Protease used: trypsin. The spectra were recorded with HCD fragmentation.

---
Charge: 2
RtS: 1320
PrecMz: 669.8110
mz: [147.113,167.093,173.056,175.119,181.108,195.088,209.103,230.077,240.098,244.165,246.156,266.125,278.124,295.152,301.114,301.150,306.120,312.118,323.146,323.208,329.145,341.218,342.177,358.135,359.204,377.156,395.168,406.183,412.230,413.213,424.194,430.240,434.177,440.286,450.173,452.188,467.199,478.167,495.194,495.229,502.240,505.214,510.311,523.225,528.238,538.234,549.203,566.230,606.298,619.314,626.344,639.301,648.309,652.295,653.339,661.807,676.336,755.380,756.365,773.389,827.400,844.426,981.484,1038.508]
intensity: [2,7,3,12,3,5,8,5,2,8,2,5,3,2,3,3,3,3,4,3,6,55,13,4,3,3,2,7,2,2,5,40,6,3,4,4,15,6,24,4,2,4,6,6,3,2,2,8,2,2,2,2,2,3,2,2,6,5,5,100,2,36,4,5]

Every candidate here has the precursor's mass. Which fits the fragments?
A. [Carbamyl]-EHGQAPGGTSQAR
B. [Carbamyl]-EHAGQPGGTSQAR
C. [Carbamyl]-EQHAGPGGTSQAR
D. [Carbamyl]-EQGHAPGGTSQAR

Answer: D
Ion types: b and y; matched: 9 for A, 7 for B, 9 for C and 13 for D.

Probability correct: 0.99
Labelled peaks: 167.093 internal GH-CO, 173.056 b1, 175.119 y1, 181.108 internal HA-CO, 195.088 internal GH, 209.103 internal HA, 246.156 y2, 266.125 internal GHA, 301.114 b2, 323.146 internal QGH, 358.135 b3, 467.199 a4, 478.167 b4-NH3, 495.194 b4, 528.238 internal PGGTSQ, 538.234 b11-H2O(2+), 549.203 b5-NH3, 566.230 b5, 619.314 y6, 676.336 y7, 755.380 y8-H2O, 756.365 y8-NH3, 773.389 y8, 827.400 y9-NH3, 844.426 y9, 981.484 y10, 1038.508 y11